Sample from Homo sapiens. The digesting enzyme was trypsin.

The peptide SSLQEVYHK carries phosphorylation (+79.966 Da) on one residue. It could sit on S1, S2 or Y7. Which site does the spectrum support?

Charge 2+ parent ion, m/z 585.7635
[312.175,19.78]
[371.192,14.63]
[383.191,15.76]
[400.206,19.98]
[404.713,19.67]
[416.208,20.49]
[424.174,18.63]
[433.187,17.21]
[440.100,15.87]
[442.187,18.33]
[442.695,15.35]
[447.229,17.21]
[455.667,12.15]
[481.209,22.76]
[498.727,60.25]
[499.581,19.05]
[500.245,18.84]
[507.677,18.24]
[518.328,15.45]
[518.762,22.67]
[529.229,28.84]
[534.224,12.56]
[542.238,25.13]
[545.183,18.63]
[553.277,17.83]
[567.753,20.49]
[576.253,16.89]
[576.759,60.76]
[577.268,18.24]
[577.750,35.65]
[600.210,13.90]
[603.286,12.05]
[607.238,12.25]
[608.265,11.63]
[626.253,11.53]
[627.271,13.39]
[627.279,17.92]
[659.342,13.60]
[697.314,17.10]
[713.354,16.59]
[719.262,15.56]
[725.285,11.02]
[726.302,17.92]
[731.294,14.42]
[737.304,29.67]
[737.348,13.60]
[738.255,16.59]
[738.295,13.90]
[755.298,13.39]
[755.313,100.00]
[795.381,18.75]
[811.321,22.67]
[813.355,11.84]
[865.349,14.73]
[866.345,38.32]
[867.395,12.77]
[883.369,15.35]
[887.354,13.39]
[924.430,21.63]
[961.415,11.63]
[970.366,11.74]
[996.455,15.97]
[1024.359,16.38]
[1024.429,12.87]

What is seen for b4 at 416.208, y7^2 at 498.727 and y5 at 755.313 fits Y7 and does not fit S2. The assignment to Y7 agrees with y7^2 at 498.727, y8^2 at 542.238 and y5 at 755.313, while the assignment to S1 does not. The modified residue is Y7: SSLQEVY[Phospho]HK.

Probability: 0.99
Matched peaks:
  755.313 y5
  576.759 parent-H2O^2
  498.727 y7^2
  866.345 y6-NH3
  737.304 y5-H2O
  542.238 y8^2
  416.208 b4
  442.187 y6^2
  433.187 y6-H2O^2
  996.455 y7
  883.369 y6
  865.349 y6-H2O
  371.192 int. LQE
  738.295 y5-NH3
  887.354 b7
  1024.429 b8